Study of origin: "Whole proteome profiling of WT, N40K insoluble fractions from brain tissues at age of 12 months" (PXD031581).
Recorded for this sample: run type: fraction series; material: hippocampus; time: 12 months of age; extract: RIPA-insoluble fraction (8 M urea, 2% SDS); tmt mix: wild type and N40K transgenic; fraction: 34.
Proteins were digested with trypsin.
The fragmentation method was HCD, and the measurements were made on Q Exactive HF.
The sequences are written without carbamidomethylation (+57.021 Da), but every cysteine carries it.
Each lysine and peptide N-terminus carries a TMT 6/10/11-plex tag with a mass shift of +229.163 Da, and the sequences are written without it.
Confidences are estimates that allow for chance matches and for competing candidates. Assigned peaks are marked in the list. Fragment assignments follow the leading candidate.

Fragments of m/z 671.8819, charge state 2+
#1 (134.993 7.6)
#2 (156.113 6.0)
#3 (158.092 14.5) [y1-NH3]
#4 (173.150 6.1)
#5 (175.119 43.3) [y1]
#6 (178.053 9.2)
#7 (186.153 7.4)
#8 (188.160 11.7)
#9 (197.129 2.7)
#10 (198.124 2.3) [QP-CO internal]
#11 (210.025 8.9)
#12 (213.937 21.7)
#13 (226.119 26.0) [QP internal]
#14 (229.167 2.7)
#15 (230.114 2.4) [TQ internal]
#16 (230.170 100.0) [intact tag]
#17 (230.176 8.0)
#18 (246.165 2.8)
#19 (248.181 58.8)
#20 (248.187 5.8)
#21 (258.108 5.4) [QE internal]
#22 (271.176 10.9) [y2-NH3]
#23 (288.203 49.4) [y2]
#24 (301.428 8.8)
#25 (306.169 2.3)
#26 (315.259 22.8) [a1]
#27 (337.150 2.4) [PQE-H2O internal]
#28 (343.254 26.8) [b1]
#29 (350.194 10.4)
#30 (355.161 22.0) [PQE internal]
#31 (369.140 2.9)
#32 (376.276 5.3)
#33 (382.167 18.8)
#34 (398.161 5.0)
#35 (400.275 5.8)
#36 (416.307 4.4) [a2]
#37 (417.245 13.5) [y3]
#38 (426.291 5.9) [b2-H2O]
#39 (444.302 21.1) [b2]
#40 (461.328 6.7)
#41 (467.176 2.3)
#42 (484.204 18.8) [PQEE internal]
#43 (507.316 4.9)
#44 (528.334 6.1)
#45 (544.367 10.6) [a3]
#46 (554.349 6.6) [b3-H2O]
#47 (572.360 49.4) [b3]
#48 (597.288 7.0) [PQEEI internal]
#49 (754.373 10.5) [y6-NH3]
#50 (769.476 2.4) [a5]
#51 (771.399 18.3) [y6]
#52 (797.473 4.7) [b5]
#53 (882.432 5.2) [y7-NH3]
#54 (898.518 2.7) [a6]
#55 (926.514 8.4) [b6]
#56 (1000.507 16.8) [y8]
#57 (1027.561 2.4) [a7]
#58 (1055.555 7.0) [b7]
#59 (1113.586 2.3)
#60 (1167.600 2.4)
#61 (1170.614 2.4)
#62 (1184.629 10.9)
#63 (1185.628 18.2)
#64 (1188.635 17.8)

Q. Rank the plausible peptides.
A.
1) LTQPQEEIR 99%

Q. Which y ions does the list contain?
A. y1, y2, y3, y6 and y8.

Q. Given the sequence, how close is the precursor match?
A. The computed m/z is 671.8800; the error is therefore +2.8 ppm.

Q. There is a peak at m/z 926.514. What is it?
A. m/z 926.514 = b6; the first 6 residues (LTQPQE), charge 1+.

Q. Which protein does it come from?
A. Protein ELFN1 (Elfn1, Q8C8T7), residues 359 to 367.